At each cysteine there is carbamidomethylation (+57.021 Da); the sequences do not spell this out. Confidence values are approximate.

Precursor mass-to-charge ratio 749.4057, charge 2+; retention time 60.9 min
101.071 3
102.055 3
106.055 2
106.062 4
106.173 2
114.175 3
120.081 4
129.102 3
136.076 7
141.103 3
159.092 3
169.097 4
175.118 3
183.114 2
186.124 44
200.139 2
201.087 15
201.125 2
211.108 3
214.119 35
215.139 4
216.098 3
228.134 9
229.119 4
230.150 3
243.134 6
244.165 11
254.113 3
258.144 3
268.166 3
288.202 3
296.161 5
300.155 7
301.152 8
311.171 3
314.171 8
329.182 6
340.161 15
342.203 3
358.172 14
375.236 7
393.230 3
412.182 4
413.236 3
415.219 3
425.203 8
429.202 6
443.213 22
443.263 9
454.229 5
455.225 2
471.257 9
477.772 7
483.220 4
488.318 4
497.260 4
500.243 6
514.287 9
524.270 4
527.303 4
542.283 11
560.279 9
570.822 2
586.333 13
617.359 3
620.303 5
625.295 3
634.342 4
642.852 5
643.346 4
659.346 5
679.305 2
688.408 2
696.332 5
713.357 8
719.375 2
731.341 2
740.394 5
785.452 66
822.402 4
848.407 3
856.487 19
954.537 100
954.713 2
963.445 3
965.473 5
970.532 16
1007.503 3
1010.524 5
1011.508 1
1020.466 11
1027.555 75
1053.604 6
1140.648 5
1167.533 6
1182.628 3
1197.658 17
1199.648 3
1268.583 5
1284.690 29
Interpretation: NVSGIGNAPAELSLR
Estimated confidence: 99%
Could also be: none in contention
Modified residues: none; Formula: C63H108N20O22; Calculated mass: 1496.7947 Da; Intensity explained: 58%; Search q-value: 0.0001; Source protein: GPRIN family member 3 (Gprin3, A0ABK0LZG4); Location: 91-105
Fragment ions:
175.118  y1
288.202  y2
375.236  y3
488.318  y4
617.359  y5
688.408  y6
785.452  y7
393.230  y7^2
856.487  y8
970.532  y9
1027.555  y10
514.287  y10^2
1140.648  y11
570.822  y11^2
1197.658  y12
1284.690  y13
642.852  y13^2
214.119  b2
301.152  b3
358.172  b4
471.257  b5
713.357  b8
1010.524  y10-NH3
634.342  y13-NH3^2
340.161  b4-H2O
454.229  b5-NH3
625.295  b7-NH3
696.332  b8-NH3
186.124  a2
443.263  a5
740.394  p-H2O^2
141.103  int AP-CO
169.097  int AP
183.114  int LS-H2O
201.087  int AE
201.125  int LS
215.139  int EL-CO
228.134  int GIG
243.134  int EL
258.144  int SGI
296.161  int AEL-H2O
314.171  int AEL
102.055  imm(E)

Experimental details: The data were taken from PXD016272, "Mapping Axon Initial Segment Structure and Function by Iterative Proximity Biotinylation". The origin of the sample is Rattus norvegicus. Conditions of this sample: strain: Sprague-Dawley; material: primary hippocampal neurons; extract: streptavidin pull-down of biotinylated proteins. Digestion was done with trypsin. Fragmentation used: HCD.